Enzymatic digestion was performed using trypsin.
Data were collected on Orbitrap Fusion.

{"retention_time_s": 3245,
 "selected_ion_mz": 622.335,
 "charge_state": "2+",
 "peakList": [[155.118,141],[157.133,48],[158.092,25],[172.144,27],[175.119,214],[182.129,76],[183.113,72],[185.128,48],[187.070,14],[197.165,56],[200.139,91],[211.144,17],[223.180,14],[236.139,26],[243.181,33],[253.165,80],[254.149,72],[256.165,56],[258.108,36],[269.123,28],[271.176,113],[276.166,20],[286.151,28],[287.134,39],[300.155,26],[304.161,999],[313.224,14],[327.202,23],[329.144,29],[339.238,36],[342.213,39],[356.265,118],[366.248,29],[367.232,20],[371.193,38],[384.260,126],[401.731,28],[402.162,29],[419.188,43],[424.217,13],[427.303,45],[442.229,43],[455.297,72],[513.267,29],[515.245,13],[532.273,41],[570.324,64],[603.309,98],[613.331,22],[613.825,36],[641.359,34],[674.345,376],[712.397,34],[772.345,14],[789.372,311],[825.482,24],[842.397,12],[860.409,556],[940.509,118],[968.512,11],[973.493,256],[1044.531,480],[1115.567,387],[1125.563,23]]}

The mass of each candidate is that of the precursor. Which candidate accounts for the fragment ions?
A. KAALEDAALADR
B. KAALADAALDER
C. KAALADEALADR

Choose B, KAALADAALDER. Count of matched b and y ions: 8 for A, 20 for B and 12 for C.

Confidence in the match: 0.99
Labelled peaks:
  157.133 int. AL-CO
  158.092 y1-NH3
  172.144 a2
  175.119 y1
  182.129 b2-H2O
  183.113 b2-NH3
  185.128 int. AL
  187.070 int. AD
  200.139 b2
  243.181 a3
  253.165 b3-H2O
  254.149 b3-NH3
  256.165 int. AAL
  258.108 int. ADA
  271.176 b3
  286.151 y2-H2O
  287.134 y2-NH3
  300.155 int. LAD
  304.161 y2
  327.202 int. AALA
  329.144 int. ADAA
  356.265 a4
  366.248 b4-H2O
  367.232 b4-NH3
  371.193 int. ALAD
  384.260 b4
  402.162 y3-NH3
  419.188 y3
  427.303 a5
  455.297 b5
  515.245 y4-NH3
  532.273 y4
  570.324 b6
  603.309 y5
  613.331 precursor-H2O++
  613.825 precursor-NH3++
  641.359 b7
  674.345 y6
  712.397 b8
  772.345 y7-NH3
  789.372 y7
  825.482 b9
  842.397 y8-H2O
  860.409 y8
  940.509 b10
  973.493 y9
  1044.531 y10
  1115.567 y11